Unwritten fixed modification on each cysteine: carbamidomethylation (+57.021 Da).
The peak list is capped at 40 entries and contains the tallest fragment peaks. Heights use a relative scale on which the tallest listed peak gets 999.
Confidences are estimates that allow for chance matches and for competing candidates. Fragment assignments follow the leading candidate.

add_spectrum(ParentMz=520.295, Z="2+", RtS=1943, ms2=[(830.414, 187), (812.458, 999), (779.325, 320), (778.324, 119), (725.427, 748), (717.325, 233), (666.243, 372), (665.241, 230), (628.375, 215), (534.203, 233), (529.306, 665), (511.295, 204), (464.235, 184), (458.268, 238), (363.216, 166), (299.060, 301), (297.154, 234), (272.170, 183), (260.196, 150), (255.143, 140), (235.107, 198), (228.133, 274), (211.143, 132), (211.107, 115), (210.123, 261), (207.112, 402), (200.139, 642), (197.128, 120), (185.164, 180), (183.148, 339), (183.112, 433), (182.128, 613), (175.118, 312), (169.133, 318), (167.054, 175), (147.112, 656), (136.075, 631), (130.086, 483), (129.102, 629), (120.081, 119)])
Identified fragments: 169.133 (PV-CO internal) | 175.118 (y1) | 197.128 (PV internal) | 200.139 (a2) | 210.123 (b2-H2O) | 211.107 (b2-NH3) | 228.133 (b2) | 255.143 (y2-NH3) | 272.170 (y2) | 297.154 (b3-H2O) | 363.216 (y7²⁺) | 458.268 (y4) | 511.295 (prec-H2O²⁺) | 529.306 (y5) | 628.375 (y6) | 725.427 (y7) | 812.458 (y8)
What it could be:
- QVSPVASVPR, 0.99
Elemental formula: C45H78N14O14
Calculated monoisotopic mass: 1038.5822 Da
Explained intensity: 44%
Cleavages seen: 7 of 9
Protein match: RIKEN cDNA 2900026A02 gene (2900026A02Rik, A0A1B0GR85)
Species: Mus musculus
Precursor neutral mass: 1038.575 Da

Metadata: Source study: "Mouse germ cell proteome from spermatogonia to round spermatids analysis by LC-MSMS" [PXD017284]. The analysed material came from Mus musculus. Sample details: material: male germ cells; fraction: fraction 3. Digestion of the proteins employed trypsin. Recorded with HCD fragmentation (instrument: Q Exactive HF).